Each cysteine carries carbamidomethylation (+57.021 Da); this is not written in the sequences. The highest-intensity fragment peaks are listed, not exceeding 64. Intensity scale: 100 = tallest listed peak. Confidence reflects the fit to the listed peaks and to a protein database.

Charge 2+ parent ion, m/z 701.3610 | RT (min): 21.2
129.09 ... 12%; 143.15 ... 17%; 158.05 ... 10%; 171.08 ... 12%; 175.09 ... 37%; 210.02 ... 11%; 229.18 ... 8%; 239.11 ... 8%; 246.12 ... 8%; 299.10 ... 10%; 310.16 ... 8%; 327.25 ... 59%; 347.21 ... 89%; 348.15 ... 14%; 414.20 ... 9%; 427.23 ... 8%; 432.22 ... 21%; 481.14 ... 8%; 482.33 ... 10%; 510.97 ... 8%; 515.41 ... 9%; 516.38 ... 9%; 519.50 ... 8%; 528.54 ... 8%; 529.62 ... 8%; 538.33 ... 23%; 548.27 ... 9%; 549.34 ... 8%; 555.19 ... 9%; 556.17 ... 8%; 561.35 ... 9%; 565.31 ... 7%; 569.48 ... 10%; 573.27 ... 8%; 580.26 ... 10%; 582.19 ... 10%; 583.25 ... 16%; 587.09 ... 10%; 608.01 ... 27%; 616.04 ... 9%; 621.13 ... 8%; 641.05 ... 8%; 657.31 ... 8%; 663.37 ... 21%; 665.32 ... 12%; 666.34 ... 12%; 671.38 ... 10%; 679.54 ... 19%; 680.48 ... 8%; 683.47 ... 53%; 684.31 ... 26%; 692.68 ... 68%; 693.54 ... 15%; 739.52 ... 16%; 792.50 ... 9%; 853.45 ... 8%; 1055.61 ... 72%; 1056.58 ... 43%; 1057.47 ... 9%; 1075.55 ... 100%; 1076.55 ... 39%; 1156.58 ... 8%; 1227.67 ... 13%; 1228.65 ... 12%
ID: AVRPSVENSDTAR
Reliability: very strong, 99%
Mods: none
Molecular formula: C56H96N20O22
Theoretical neutral mass: 1400.7008 Da
Explained intensity: 58%
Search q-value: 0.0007
Source protein: Uncharacterized protein (Tb03.5L5.570, Q580T8)
Residues: 105-117
Measured neutral mass: 1400.707 Da
Residues the ladder does not order: A1-V2, P4-V6, S9-D10
Peak annotations:
175.09  y1
246.12  y2
347.21  y3
549.34  y5
663.37  y6
792.50  y7
1075.55  y10
538.33  y10^2
171.08  b2
327.25  b3
739.52  b7
853.45  b8
427.23  b8^2
1055.61  b10
1156.58  b11
1227.67  b12
229.18  y2-NH3
310.16  b3-NH3
143.15  a2
692.68  prec-H2O^2
1056.58  b10 13C
1076.55  y10 13C
1228.65  b12 13C

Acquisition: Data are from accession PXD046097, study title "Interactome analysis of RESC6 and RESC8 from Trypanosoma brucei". The origin of the sample is Trypanosoma brucei. Recorded for this sample: strain: procyclic form 29-13; material: mitochondrial extract; extract: streptavidin pulldown of biotinylated proteins; genotype: parental (no TurboID). Protein cleavage by trypsin. Fragmentation by HCD; spectra measured on Orbitrap Fusion Lumos. Fragment tolerance: 0.5 m/z.